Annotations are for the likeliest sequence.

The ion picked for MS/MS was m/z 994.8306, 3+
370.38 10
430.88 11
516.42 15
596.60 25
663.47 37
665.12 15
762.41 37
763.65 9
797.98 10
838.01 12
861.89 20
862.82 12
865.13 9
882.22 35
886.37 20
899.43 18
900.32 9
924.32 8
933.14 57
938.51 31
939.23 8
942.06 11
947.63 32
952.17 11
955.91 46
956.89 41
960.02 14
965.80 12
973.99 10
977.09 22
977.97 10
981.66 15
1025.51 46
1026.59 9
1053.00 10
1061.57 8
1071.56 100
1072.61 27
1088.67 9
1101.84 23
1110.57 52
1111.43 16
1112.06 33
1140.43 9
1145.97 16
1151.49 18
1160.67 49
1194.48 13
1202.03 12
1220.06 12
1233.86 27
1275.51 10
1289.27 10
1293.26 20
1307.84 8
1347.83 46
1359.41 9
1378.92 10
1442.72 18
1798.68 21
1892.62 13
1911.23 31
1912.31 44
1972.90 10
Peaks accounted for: 516.42 y4 | 663.47 y5 | 762.41 y6 | 1071.56 y9 | 882.22 y15^2 | 938.51 y16^2 | 1025.51 y18^2 | 1112.06 y20^2 | 1220.06 y22^2 | 1293.26 y23^2 | 933.14 b9 | 1307.84 b13 | 1798.68 b17 | 1160.67 b22^2 | 1347.83 b25^2 | 947.63 b18-H2O^2 | 1151.49 b22-H2O^2 | 1072.61 y9 iso1
Top hit: GLQVM(ox)DTTASSLSM(ox)DNDIPLVVFNLNR (prob. 0.99)
Modified residues: oxidation on M5 and oxidation on M14
Chemical formula: C126H208N34O45S2
Calculated monoisotopic mass: 2981.4474 Da
Mass error: +7.6 ppm
Backbone bonds with an ion: 13 of 26
Organism: Trichococcus patagoniensis
Order not shown by the fragments: G1-V4, D6-T7, T8-A9, M14-D17, P19-V21, N24-L25, N26-R27

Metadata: Species: Trichococcus patagoniensis. Sample conditions: strain: DSM 18806T; material: cells; treatment: growth at 0 °C; extract: French press lysate, in-gel tryptic digest; fraction: gel slice d. The proteins underwent trypsin digestion. The instrument was LTQ Orbitrap, and the fragmentation method was CID. Expect fragment mass errors of up to 0.5 m/z.